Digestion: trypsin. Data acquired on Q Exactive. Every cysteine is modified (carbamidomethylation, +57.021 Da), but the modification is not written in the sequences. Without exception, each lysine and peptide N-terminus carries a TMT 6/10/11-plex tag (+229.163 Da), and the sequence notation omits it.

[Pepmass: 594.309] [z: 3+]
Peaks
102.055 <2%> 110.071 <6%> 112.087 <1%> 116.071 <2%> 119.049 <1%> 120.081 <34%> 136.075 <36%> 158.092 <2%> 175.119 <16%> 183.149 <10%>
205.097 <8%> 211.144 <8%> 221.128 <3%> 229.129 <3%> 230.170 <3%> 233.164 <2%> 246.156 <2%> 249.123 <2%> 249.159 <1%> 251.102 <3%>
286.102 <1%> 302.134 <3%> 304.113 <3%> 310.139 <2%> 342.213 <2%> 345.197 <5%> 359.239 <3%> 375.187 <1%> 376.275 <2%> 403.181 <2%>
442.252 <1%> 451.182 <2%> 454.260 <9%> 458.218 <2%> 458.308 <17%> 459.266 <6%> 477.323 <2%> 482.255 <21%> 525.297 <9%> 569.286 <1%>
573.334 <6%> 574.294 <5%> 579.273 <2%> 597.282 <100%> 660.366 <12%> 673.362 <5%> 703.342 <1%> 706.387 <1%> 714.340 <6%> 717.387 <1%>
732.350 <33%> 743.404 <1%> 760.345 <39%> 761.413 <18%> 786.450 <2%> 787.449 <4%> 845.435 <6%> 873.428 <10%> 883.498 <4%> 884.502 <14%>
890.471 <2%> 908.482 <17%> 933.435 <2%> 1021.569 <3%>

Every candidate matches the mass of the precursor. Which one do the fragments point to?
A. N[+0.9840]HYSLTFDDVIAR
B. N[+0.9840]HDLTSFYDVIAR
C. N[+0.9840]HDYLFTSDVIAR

Best fit: C
Series b and y, matched ions: 9 for A, 8 for B and 14 for C.

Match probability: 0.99
Labelled peaks:
b3: 597.282
b4: 760.345
imm. Y: 136.075
imm. F: 120.081
a4: 732.350
b2: 482.255
y7: 761.413
y8: 908.482
y4: 458.308
y1: 175.119
y6: 660.366
b5: 873.428
a2: 454.260
imm. H: 110.071
y5: 573.334
a5: 845.435
b1: 345.197
whole tag: 230.170
y3: 359.239
y2-NH3: 229.129
internal-FT-CO: 221.128
y9: 1021.569
internal-SDV: 302.134
internal-TSD: 304.113
y8-H2O: 890.471
y2: 246.156
y1-NH3: 158.092
y3-NH3: 342.213
internal-TSDV: 403.181
b3-H2O: 579.273
internal-FT: 249.123
internal-FTSD: 451.182
y7-H2O: 743.404
a3: 569.286
imm. R-NH3: 112.087
internal-TSD-H2O: 286.102